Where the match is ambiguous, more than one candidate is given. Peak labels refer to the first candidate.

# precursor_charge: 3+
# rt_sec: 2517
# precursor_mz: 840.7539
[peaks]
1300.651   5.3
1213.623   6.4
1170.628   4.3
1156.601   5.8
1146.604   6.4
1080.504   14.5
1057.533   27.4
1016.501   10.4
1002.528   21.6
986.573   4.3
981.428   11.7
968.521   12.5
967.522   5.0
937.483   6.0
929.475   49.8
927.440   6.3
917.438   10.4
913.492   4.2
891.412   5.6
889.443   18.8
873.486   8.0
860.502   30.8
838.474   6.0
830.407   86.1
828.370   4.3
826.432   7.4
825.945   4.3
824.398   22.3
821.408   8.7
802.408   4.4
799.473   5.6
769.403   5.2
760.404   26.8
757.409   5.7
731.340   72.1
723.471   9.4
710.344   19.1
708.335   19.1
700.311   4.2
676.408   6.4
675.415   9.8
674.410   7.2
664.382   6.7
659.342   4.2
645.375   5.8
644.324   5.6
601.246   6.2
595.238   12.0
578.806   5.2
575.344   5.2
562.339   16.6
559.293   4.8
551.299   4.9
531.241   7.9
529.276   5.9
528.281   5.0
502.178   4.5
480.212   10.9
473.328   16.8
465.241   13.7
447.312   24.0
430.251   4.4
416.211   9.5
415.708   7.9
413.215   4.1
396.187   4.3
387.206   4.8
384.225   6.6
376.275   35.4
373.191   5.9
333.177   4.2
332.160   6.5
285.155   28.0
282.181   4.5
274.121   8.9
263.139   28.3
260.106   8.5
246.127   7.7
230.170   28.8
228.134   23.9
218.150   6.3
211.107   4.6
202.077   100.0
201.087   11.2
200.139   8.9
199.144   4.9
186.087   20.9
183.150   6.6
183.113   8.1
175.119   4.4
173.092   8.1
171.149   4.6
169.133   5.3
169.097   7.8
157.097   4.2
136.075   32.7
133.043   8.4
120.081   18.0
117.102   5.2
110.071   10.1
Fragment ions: 376.275 y1 +K[TMT6plex]; 447.312 y2 +A; 562.339 y3 +D; 824.398 y5 +DM[Oxidation]; 937.483 y6 +I; 201.087 b2 +AE; 502.178 b5 +EGD; 601.246 b6 +V; 700.311 b7 +V; 828.370 b8 +Q; 927.440 b9 +V; 645.375 y4-CH4SO; 760.404 y5-CH4SO; 873.486 y6-CH4SO; 986.573 y7-CH4SO; 1146.604 y8-CH4SO; 173.092 a2; 133.043 C(cam) immonium; 230.170 tag ion
Hits: {"AEEGDVVQVGQVVC[Carbamidomethyl]LIDM[Oxidation]DAK[TMT6plex]": "probable"}
Mods: carbamidomethylation on C14, oxidation on M18 and a TMT 6/10/11-plex tag on K21
Calculated mass: 2519.2450 Da
Share of listed intensity explained: 18%
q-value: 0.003
Protein match: Dihydrolipoyllysine-residue succinyltransferase component of 2-oxoglutarate dehydrogenase complex (odhB, A0A411DL09)
Position in protein: 61-81

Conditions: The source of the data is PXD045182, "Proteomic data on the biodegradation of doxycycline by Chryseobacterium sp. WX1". Sampled organism(s): Chryseobacterium sp. P567. Conditions of this sample: strain: WX1; material: cells; time: 24 h; medium: doxycycline degradation medium. The enzyme used for digestion was trypsin. Setup: Orbitrap Exploris 480, HCD.